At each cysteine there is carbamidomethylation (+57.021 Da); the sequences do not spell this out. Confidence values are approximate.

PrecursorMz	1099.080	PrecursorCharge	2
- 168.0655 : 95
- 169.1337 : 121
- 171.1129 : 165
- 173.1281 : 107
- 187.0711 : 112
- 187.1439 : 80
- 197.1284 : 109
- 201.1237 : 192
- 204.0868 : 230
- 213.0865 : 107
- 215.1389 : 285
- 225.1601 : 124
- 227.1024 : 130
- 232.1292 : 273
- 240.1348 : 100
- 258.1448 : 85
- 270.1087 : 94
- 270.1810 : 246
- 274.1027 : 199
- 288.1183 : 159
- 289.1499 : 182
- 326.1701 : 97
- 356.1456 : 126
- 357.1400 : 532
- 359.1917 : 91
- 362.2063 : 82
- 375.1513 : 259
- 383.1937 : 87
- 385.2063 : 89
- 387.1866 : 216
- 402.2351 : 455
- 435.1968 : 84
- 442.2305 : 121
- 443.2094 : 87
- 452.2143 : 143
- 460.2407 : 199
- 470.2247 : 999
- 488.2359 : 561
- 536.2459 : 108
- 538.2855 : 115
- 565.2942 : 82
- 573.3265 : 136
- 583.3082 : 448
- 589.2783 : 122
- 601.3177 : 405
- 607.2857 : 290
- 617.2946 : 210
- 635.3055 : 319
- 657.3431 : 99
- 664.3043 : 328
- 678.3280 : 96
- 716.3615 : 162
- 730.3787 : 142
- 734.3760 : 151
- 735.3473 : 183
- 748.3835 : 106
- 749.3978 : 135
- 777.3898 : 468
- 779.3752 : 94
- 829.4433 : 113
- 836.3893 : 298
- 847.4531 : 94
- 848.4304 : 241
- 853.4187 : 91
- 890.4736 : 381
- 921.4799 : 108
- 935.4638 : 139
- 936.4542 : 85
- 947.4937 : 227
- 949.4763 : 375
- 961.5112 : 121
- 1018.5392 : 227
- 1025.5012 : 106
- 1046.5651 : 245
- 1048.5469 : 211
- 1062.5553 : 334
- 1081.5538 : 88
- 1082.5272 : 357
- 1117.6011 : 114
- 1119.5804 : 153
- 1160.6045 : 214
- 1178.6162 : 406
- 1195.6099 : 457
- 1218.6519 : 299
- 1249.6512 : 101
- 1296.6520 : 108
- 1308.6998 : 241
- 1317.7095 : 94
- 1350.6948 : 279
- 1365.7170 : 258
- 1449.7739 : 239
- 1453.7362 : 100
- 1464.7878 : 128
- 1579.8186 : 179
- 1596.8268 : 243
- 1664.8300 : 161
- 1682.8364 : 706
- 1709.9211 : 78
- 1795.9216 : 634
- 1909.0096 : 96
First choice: ISGETIFVTAPHEATAGIIGVN [0.99]
Modifications: none
Monoisotopic mass: 2196.1426 Da
Share of listed intensity explained: 49%
Cleavages seen: 15 of 21
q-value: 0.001
Termini: one end was not made by the enzyme
Residues whose order the peaks leave open: I1-S2, H12-A14, T15-G17, V21-N22
Peak assignments: 470.2247 [b5-H2O] | 1682.8364 [b17] | 1795.9216 [b18] | 488.2359 [b5] | 402.2351 [y4] | 583.3082 [b6-H2O] | 1178.6162 [y12] | 601.3177 [b6] | 607.2857 [int PHEATA] | 1350.6948 [y14] | 232.1292 [y2] | 375.1513 [int SGET] | 270.1810 [int IGV] | 1596.8268 [y16] | 1449.7739 [y15] | 387.1866 [b4] | 1160.6045 [y12-H2O] | 274.1027 [int SGE] | 460.2407 [a5] | 201.1237 [b2] | 289.1499 [y3] | 1579.8186 [y16-NH3] | 1664.8300 [b17-H2O] | 288.1183 [int GET] | 730.3787 [b7-H2O] | 573.3265 [a6] | 961.5112 [y19-H2O++] | 829.4433 [b8-H2O] | 536.2459 [int PHEAT] | 173.1281 [a2] | 748.3835 [b7] | 1249.6512 [y13] | 240.1348 [b3-H2O] | 1453.7362 [b14] | 1909.0096 [b19] | 270.1087 [int GET-H2O] | 847.4531 [b8] | 359.1917 [a4] | 385.2063 [y4-NH3] | 1081.5538 [y11] | 258.1448 [b3] | 435.1968 [int APHE] | 362.2063 [int TIF] | 1709.9211 [y17]

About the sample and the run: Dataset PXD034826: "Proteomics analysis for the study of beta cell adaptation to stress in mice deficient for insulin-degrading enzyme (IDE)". The biological source of the sample is Mus musculus. Enzymatic digestion was performed using trypsin. Mass spectrometer used: timsTOF. Note that fragments of known charge are reported as if singly charged.